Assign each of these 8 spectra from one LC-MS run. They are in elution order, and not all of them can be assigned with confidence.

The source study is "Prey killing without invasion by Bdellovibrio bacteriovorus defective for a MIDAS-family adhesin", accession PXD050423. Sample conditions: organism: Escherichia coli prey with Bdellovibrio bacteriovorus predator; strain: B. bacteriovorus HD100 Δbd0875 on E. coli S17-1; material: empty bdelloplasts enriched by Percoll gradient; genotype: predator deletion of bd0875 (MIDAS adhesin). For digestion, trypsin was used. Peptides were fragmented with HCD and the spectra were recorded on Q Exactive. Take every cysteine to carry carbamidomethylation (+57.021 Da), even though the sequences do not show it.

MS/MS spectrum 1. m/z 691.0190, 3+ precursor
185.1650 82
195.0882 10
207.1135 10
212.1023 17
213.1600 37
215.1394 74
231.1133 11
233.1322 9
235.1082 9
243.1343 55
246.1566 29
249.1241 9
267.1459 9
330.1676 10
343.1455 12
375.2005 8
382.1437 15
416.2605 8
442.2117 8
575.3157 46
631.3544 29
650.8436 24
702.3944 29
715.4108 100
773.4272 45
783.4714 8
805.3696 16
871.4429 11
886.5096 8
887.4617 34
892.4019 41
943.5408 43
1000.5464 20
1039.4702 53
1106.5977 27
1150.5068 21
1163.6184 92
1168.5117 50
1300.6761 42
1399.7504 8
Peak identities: 416.2605 = y3 +LQR, 631.3544 = y5 +SQ, 702.3944 = y6 +A, 773.4272 = y7 +A, 886.5096 = y8 +L, 943.5408 = y9 +G, 1106.5977 = y10 +Y, 1163.6184 = y11 +G, 1300.6761 = y12 +H, 650.8436 = y12^2, 1399.7504 = y13 +V, 871.4429 = y17^2, 243.1343 = b2 +LE, 330.1676 = b3 +S, 215.1394 = a2, 195.0882 = int HG, 212.1023 = int PGG, 343.1455 = int PGGM, 442.2117 = int PGGMV
Interpretation: LESPGGMVHGYGLAASQLQR, confident, 99%
Modifications: none | Monoisotopic mass: 2070.0317 Da | Bond coverage: 12 of 19
Likely also present: YAM[+15.9949]IGDPTGALTR, 2+, precursor 691.34. Ions: 235.1082 = b2, 382.1437 = b3, 715.4108 = y7, 887.4617 = y9, 1000.5464 = y10

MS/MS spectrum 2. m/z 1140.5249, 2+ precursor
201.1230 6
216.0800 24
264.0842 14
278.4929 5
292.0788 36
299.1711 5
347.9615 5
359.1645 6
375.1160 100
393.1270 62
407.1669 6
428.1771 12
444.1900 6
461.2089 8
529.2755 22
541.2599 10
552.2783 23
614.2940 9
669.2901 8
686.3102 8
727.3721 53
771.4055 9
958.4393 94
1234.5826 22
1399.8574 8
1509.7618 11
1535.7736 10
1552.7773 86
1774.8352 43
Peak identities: 552.2783 = y4, 958.4393 = y8, 1234.5826 = y10 +YL, 1774.8352 = y15, 292.0788 = b2 +CM, 393.1270 = b3 +T, 375.1160 = b3-18, 264.0842 = a2, 407.1669 = int PGHD, 428.1771 = int PSDQ, 541.2599 = int PSDQL
Interpretation: CMTIPSDQLYLPGHDYVDR, fairly confident, 90%
Modifications: only the fixed ones | Monoisotopic mass: 2279.0351 Da | Bond coverage: 6 of 18

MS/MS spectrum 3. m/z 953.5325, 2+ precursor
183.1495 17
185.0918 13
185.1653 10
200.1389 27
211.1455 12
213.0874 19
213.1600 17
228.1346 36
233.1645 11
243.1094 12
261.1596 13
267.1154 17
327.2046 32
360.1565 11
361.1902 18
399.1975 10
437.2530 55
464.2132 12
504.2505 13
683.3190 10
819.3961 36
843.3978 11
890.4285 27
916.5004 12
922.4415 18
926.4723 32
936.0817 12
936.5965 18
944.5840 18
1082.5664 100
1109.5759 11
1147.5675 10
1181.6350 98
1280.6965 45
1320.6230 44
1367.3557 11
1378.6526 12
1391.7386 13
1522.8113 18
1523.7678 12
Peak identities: 437.2530 = y3 +VYR, 926.4723 = y7, 1082.5664 = y9 +GV, 1181.6350 = y10 +V, 1280.6965 = y11 +V, 1522.8113 = y13 +NQ, 1391.7386 = y12-17, 211.1455 = b2-17, 200.1389 = int QV-28, 228.1346 = int QV, 233.1645 = int LF-28, 243.1094 = int NQ, 261.1596 = int LF, 327.2046 = int QVV, 399.1975 = int GVNQ
Interpretation: KVGVNQVVGVNLFDVYR, fairly confident, 90%
Modifications: none | Monoisotopic mass: 1905.0472 Da | Bond coverage: 6 of 16

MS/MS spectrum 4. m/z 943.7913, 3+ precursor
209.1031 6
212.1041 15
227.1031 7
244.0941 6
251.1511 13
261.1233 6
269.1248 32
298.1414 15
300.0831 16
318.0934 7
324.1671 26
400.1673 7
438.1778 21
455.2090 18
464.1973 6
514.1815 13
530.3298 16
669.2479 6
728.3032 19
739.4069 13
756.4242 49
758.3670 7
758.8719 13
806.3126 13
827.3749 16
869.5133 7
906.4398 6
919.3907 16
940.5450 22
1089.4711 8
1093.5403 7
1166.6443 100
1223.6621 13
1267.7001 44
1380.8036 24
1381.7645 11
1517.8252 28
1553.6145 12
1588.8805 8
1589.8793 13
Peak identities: 530.3298 = y4, 756.4242 = y6 +PE, 869.5133 = y7 +I, 940.5450 = y8 +A, 1166.6443 = y10 +PE, 1267.7001 = y11 +T, 1517.8252 = y13 +HL, 1588.8805 = y14 +A, 1093.5403 = y19^2, 269.1248 = b3 +GPN, 400.1673 = b4 +M, 739.4069 = y6-17, 514.1815 = b5-17, 209.1031 = int HA, 212.1041 = int PN, 227.1031 = int PE, 251.1511 = int HL, 298.1414 = int PEA, 1589.8793 = y14 isotope
Interpretation: GPNMMIDEDTHAHLTPEAIPELLER, fairly confident, 90%
Modifications: none | Monoisotopic mass: 2828.3473 Da | Bond coverage: 11 of 24

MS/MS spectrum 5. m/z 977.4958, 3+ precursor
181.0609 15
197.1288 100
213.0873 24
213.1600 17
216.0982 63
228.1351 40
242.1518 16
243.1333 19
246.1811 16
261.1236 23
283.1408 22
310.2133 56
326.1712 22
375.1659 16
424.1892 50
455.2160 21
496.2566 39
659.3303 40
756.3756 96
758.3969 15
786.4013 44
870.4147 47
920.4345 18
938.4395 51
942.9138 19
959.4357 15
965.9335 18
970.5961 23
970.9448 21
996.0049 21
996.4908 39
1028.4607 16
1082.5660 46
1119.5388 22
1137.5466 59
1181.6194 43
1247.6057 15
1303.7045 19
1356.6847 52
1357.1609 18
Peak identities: 496.2566 = y3 +YWK, 659.3303 = y4 +Y, 756.3756 = y5 +P, 870.4147 = y6 +N, 1082.5660 = y8 +VI, 1181.6194 = y9 +V, 938.4395 = b8, 1137.5466 = b10 +AQ, 213.0873 = b2-18, 326.1712 = b3-18, 455.2160 = b4-18, 920.4345 = b8-18, 1119.5388 = b10-18, 1247.6057 = b11-18, 213.1600 = int IV, 216.0982 = int SQ, 228.1351 = int IN, 243.1333 = int IE, 261.1236 = int PY, 375.1659 = int NPY, 424.1892 = int PYY
Interpretation: ETIELSQHAQQAGADGIVVINPYYWK, fairly confident, 90%
Modifications: none | Monoisotopic mass: 2929.4610 Da | Bond coverage: 8 of 25

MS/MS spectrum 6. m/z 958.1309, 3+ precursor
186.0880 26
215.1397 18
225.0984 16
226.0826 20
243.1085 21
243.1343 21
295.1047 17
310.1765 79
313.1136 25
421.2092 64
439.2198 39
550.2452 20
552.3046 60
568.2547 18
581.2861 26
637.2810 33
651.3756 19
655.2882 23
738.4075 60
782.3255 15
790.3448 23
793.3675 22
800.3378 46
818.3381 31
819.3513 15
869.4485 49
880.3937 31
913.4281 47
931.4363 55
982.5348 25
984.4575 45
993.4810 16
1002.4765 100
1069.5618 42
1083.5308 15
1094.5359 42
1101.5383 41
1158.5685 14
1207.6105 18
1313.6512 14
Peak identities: 310.1765 = y2 +YK, 439.2198 = y3 +E, 552.3046 = y4 +I, 651.3756 = y5 +V, 738.4075 = y6 +S, 243.1343 = b2 +EL, 568.2547 = b5 +GMH, 655.2882 = b6 +S, 931.4363 = b8 +YL, 1002.4765 = b9 +A, 1101.5383 = b10 +V, 1158.5685 = b11 +G, 421.2092 = y3-18, 550.2452 = b5-18, 637.2810 = b6-18, 800.3378 = b7-18, 913.4281 = b8-18, 984.4575 = b9-18, 1083.5308 = b10-18, 215.1397 = a2, 225.0984 = int HS, 243.1085 = int QN
Interpretation: ELGMHSYLAVGNGSQNESLM[+15.9949]SVIEYK, fairly confident, 90%
Modifications: oxidation on M20 | Monoisotopic mass: 2871.3419 Da | Bond coverage: 12 of 25

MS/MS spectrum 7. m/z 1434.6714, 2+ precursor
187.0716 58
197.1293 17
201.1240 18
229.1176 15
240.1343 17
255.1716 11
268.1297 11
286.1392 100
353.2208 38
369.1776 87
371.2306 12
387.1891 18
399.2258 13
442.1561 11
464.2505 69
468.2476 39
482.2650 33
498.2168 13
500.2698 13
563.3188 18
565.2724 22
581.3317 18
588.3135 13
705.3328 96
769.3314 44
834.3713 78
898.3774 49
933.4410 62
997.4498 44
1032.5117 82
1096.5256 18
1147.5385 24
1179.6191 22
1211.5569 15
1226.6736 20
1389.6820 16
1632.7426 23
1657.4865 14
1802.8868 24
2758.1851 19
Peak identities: 565.2724 = y4, 769.3314 = y6 +GM[+15.9949], 898.3774 = y7 +E, 997.4498 = y8 +V, 1096.5256 = y9 +V, 1211.5569 = y10 +D, 187.0716 = b2 +EG, 286.1392 = b3 +V, 399.2258 = b4 +I, 500.2698 = b5 +T, 705.3328 = y6-64, 834.3713 = y7-64, 933.4410 = y8-64, 1032.5117 = y9-64, 1147.5385 = y10-64, 268.1297 = b3-18, 482.2650 = b5-18, 581.3317 = b6-18, 371.2306 = a4
Interpretation: EGVITVEDGTGLQDELDVVEGM[+15.9949]QFDR selected as M+1, leaning, 70%; EGVITVEDGTGLEDELDVVEGM[+15.9949]QFDR, doubtful, 20%
The evidence is split between these peptides.

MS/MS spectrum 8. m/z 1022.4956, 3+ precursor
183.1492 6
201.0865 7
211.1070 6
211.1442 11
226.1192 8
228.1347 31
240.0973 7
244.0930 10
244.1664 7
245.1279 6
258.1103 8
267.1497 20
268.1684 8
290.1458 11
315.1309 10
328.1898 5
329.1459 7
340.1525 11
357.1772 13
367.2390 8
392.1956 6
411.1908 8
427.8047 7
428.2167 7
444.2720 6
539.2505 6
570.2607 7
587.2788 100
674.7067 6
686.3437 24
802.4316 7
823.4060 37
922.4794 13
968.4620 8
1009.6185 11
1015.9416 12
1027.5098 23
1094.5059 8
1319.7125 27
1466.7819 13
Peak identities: 290.1458 = y2 +DR, 587.2788 = y5 +PAE, 686.3437 = y6 +V, 823.4060 = y7 +H, 922.4794 = y8 +V, 1319.7125 = y12, 1466.7819 = y13 +F, 802.4316 = y14^2 +H, 1027.5098 = y18^2, 228.1347 = b2 +LN, 357.1772 = b3 +E, 428.2167 = b4 +A, 570.2607 = y5-17, 211.1070 = b2-17, 340.1525 = b3-17, 411.1908 = b4-17, 539.2505 = b5-18, 201.0865 = int EA, 240.0973 = int EQ-18, 244.0930 = int NE, 258.1103 = int EQ, 268.1684 = int VPA, 315.1309 = int NEA, 328.1898 = int VLD, 329.1459 = int AEQ
Interpretation: LNEAEQVLDMFGDHFGLNIVHVPAEDR, fairly confident, 90%
Modifications: none | Monoisotopic mass: 3064.4713 Da | Bond coverage: 12 of 26